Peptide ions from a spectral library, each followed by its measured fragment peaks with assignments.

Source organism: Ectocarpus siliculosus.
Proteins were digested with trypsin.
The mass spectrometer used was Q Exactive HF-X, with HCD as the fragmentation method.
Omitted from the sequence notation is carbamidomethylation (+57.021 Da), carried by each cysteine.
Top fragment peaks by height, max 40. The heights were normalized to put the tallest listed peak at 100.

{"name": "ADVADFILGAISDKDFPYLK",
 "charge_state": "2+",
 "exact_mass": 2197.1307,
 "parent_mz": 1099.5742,
 "peak_list": [[175.1191,18],[185.1287,12],[200.1030,14],[215.1390,34],[243.1338,100],[286.1397,21,"b(3)"],[313.1871,17],[356.2183,37],[427.2564,13],[472.2013,16,"b(5)"],[520.3134,24,"y(4)"],[619.2708,32,"b(6)"],[667.3816,20,"y(5)"],[732.3560,18,"b(7)"],[830.4502,18],[901.4849,22],[946.9742,18],[947.4765,24],[1020.5120,19],[1029.5825,20],[1056.0289,28],[1112.5613,20,"y(9)"],[1120.5548,25],[1144.6041,12],[1177.1005,18],[1225.6428,13,"y(10)"],[1241.6202,18],[1257.6945,13],[1296.6849,12,"y(11)"],[1299.1265,20],[1353.7030,40,"y(12)"],[1372.6719,34],[1428.1797,11],[1437.1908,12],[1459.7534,20],[1466.7872,31,"y(13)"],[1472.2091,12],[1530.7877,18],[1677.8569,12],[1892.9657,11]]}
Posterior probability: 99%